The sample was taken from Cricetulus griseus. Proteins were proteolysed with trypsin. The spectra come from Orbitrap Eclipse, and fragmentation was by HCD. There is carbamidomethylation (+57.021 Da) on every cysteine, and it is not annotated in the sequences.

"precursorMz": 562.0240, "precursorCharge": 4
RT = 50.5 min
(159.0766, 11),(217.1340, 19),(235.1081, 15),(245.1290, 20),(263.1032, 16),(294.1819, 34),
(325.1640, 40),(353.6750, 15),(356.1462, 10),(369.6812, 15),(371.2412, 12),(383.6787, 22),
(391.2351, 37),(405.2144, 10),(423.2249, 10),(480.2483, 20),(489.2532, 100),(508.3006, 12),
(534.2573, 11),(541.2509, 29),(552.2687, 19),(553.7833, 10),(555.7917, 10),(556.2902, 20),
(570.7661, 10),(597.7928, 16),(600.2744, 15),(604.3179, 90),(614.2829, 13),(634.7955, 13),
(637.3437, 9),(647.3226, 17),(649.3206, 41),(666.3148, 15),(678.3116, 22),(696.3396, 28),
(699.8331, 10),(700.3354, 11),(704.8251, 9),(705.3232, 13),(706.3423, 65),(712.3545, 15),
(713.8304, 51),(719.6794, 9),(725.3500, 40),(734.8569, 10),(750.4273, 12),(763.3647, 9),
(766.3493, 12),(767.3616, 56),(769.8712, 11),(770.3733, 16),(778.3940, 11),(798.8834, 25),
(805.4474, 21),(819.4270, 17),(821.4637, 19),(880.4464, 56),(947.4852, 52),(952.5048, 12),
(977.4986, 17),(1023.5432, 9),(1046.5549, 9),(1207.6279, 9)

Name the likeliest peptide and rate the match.
1) ASFNHFDKDHVGALGPEEFK	high, 99%

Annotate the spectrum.
159.0766  b2
235.1081  SF internal
294.1819  y2
325.1640  y5 2+
353.6750  y6 2+
356.1462  PEE internal
405.2144  y3-H2O
423.2249  y3
534.2573  y4-H2O
552.2687  y4
647.3226  y17 3+
649.3206  y5
678.3116  b12 2+
696.3396  y18 3+
704.8251  b13-H2O 2+
705.3232  b13-NH3 2+
706.3423  y6
713.8304  b13 2+
725.3500  y19 3+
770.3733  b14 2+
798.8834  b15 2+
819.4270  y7
947.4852  y9
1046.5549  y10
Another precursor seems to contribute: FDSEPSAMALEHPVR, charge 3, m/z 562.61; its peaks: b2 263.1032, y3 371.2412, y4 508.3006, y5 637.3437, y6 750.4273, y7 821.4637, y8 952.5048, y9 1023.5432, y11 1207.6279